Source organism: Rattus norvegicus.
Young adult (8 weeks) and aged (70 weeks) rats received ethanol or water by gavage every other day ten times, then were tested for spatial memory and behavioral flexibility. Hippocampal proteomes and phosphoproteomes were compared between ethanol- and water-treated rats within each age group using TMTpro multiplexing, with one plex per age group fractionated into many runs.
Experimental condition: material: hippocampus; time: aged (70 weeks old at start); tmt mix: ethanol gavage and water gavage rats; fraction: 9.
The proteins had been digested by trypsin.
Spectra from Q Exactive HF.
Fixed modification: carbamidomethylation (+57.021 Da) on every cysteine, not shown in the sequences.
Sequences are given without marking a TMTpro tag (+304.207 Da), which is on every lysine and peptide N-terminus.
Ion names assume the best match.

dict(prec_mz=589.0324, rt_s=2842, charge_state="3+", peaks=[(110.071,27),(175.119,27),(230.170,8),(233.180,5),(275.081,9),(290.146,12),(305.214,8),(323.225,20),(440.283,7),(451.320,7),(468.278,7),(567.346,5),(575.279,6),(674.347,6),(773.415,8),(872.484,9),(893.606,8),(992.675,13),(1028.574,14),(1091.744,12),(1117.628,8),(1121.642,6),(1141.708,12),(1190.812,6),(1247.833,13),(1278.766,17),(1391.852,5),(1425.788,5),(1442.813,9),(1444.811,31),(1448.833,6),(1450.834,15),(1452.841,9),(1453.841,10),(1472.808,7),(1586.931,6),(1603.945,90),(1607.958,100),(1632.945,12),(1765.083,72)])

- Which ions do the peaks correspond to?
  175.119 = y1 | 290.146 = y2 | 305.214 = cleaved tag | 575.279 = y5 | 674.347 = y6 | 773.415 = y7 | 872.484 = y8 | 893.606 = b3 | 992.675 = b4 | 1028.574 = y10 | 1091.744 = b5 | 1190.812 = b6 | 1247.833 = b7 | 1765.083 = p

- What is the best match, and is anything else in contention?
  {"KGVVVVGVEDR": "99%"}